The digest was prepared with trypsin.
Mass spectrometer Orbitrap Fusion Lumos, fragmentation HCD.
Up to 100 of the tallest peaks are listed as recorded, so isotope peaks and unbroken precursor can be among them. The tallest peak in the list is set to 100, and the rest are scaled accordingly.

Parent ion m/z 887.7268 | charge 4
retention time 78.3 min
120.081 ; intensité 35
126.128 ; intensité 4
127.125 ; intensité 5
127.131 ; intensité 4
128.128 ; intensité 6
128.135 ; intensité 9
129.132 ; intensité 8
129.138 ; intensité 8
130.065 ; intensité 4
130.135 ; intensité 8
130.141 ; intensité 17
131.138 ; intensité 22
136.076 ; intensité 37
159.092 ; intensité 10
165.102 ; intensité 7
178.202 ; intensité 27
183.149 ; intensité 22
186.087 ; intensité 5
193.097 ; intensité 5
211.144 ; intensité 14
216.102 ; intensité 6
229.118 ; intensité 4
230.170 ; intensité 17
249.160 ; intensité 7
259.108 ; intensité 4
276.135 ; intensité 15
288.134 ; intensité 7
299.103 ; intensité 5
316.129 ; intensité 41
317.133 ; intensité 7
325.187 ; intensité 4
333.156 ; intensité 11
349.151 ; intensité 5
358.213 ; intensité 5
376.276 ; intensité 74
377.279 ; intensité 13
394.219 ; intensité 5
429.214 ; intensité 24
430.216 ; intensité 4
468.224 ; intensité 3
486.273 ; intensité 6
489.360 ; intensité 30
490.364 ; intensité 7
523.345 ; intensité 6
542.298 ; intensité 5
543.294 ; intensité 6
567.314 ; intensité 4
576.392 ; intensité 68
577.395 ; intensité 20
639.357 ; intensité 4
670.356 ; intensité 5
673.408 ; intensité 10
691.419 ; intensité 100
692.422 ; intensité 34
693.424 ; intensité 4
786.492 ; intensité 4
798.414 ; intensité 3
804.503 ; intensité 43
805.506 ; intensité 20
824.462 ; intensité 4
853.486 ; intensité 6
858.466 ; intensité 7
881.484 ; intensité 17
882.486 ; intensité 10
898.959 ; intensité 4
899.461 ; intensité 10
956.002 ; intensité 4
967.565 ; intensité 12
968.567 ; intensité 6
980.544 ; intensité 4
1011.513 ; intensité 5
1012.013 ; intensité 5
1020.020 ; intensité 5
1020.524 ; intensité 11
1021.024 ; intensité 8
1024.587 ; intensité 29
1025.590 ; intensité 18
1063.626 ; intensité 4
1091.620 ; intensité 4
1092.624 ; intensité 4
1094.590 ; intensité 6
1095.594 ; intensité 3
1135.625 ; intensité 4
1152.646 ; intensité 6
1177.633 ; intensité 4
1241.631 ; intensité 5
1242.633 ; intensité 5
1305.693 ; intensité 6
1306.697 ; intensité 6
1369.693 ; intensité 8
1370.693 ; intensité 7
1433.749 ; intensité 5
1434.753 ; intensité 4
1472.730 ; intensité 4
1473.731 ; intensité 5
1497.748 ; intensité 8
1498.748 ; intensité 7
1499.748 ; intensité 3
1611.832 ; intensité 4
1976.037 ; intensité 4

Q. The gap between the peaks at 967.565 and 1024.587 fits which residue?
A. The separation is 57.022, consistent with glycine (G) at residue mass 57.021.

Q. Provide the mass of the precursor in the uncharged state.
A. 3546.878 Da = 4 × (m/z − 1.00728).

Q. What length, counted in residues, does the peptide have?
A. A total of 28 residues.

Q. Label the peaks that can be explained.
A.
m/z 691.42: y(4)
m/z 376.28: y(1)
m/z 576.39: y(3)
m/z 804.50: y(5)
m/z 316.13: b(2)
m/z 136.08: immonium Y
m/z 120.08: immonium F
m/z 692.42: y(4) M+1
m/z 489.36: y(2)
m/z 1024.59: y(7)
m/z 429.21: b(3)
m/z 183.15: int. PI-CO
m/z 131.14: reporter ion
m/z 577.40: y(3) M+1
m/z 805.51: y(5) M+1
m/z 1025.59: y(7) M+1
m/z 130.14: reporter ion
m/z 230.17: cleaved tag
m/z 276.14: int. FQ
m/z 211.14: int. PI
m/z 377.28: y(1) M+1
m/z 967.57: y(6)
m/z 1020.52: b(17)++ M+1
m/z 333.16: int. FQG
m/z 159.09: immonium W
m/z 673.41: y(4)-H2O
m/z 128.14: reporter ion
m/z 130.14: reporter ion
m/z 1021.02: b(17)++ M+2
m/z 129.13: reporter ion
m/z 129.14: reporter ion
m/z 288.13: a(2)
m/z 490.36: y(2) M+1
m/z 317.13: b(2) M+1
m/z 128.13: reporter ion
m/z 968.57: y(6) M+1
m/z 486.27: int. PIFQ
m/z 543.29: int. PIFQG
m/z 1152.65: y(8)
m/z 1020.02: b(17)++
m/z 358.21: int. PIF
m/z 1473.73: b(12) M+1
m/z 127.13: reporter ion
m/z 670.36: b(5)
m/z 186.09: int. QG
m/z 1011.51: b(17)-NH3++
m/z 1012.01: b(17)-NH3++ M+1
m/z 349.15: int. QGY
m/z 542.30: b(4)
m/z 898.96: b(15)++
m/z 430.22: b(3) M+1
m/z 693.42: y(4) M+2
m/z 126.13: reporter ion
m/z 786.49: y(5)-H2O
m/z 567.31: int. PINLE
m/z 1135.63: y(8)-NH3
m/z 229.12: int. ID
m/z 1472.73: b(12)
m/z 127.13: reporter ion
m/z 325.19: int. PIN
m/z 798.41: b(6)

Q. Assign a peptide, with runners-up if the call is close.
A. WELLQQM[+15.9949]NVGTRPINLEPIFQGYIDSLK[+229.1629] (99%)

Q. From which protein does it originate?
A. Keratin, type II cytoskeletal 2 epidermal (KRT2, P35908, Homo sapiens), residues 210 to 237.